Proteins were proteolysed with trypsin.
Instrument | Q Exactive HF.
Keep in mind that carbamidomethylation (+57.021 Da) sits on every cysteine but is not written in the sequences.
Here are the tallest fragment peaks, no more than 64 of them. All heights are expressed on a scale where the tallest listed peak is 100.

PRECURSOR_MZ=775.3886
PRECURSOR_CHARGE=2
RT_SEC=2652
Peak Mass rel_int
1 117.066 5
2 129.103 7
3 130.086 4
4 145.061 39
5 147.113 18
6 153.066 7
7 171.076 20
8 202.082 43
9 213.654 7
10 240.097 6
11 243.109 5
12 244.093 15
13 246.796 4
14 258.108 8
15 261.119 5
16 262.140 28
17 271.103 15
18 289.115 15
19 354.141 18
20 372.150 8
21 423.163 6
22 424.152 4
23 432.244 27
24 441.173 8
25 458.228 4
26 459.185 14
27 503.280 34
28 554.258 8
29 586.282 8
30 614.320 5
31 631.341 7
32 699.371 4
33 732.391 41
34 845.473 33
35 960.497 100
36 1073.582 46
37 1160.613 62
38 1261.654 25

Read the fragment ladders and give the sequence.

Neutral mass 1548.763 Da (precursor m/z 775.3886, 2+).

From the C-terminus, the y series, with water plus one proton (19.018) as its origin:
y1 147.113: +128.095 = K
y2 262.140: +115.027 = D
y4 432.244: +170.104 = a gap (could be A + V, or G + L/I, in either order)
y5 503.280: +71.036 = A
y6 631.341: +128.061 = Q
y7 732.391: +101.050 = T
y8 845.473: +113.082 = L/I
y9 960.497: +115.024 = D
y10 1073.582: +113.085 = L/I
y11 1160.613: +87.031 = S
y12 1261.654: +101.041 = T
Subtracting the last y ion from MH+: 288.12 = a gap (could be C(+57.02) + K, in either order)

b ions, from the N-terminus, starting at a proton (1.007):
b2 145.061: +144.054 = a gap (could be G + S, in either order)
b3 202.082: +57.021 = G
b4 289.115: +87.033 = S

What the steps support is [144.054 Da]GSTSLDLTQA[170.104 Da]DK; they leave the rest open. Each L may be isoleucine.

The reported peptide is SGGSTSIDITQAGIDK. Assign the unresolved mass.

SG accounts for the 144.054 gap (calc. 144.053).
GI accounts for the 170.104 gap (calc. 170.106).
The peptide's calculated mass is 1548.763 Da.

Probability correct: 99%
Fragment assignments: a2 at 117.066, y1-H2O at 129.103, y1-NH3 at 130.086, b2 at 145.061, y1 at 147.113, b3 at 202.082, a4 at 261.119, y2 at 262.140, b4-H2O at 271.103, b4 at 289.115, b5-H2O at 372.150, y4 at 432.244, b6-H2O at 459.185, y5 at 503.280, y6-NH3 at 614.320, y6 at 631.341, y7 at 732.391, y8 at 845.473, y9 at 960.497, y10 at 1073.582, y11 at 1160.613, y12 at 1261.654